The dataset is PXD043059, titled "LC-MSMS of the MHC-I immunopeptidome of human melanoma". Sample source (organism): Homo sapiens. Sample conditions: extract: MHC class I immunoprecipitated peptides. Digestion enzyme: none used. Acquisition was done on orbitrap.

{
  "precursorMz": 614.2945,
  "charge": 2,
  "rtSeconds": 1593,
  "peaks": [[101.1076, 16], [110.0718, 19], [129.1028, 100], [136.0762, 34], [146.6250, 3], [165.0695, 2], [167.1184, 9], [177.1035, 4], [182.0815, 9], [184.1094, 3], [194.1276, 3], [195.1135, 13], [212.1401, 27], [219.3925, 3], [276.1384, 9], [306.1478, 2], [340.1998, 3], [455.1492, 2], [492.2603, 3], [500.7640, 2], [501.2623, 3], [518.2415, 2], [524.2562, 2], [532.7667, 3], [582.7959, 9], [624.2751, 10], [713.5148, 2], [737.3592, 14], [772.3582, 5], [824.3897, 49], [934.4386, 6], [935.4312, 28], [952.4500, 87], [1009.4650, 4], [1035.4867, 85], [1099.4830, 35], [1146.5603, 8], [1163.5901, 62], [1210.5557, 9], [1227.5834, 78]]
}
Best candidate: KM(+15.99)QSLRDGNY, probability 99%
PTMs: oxidation on M2 | Calculated monoisotopic mass: 1226.5714 Da | Error: +2.5 ppm | Intensity explained: 64% | Bond coverage: 6 of 9 | Protein match: MAPK/MAK/MRK overlapping kinase (MOK, Q9UQ07) | Location: 20-29 | Order not fixed by the main ion series: R6-N9
Assigned peaks: y1 +Y 182.0815, y5 624.2751, y6 +L 737.3592, y7 +S 824.3897, y8 +Q 952.4500, y9 +M(+15.99) 1099.4830, b2 +KM(+15.99) 276.1384, y8-H2O 934.4386, y8-NH3 935.4312, y9-CH4SO 1035.4867, b2-CH4SO 212.1401, b3-CH4SO 340.1998, a1 101.1076, parent 1227.5834, imm(Y) 136.0762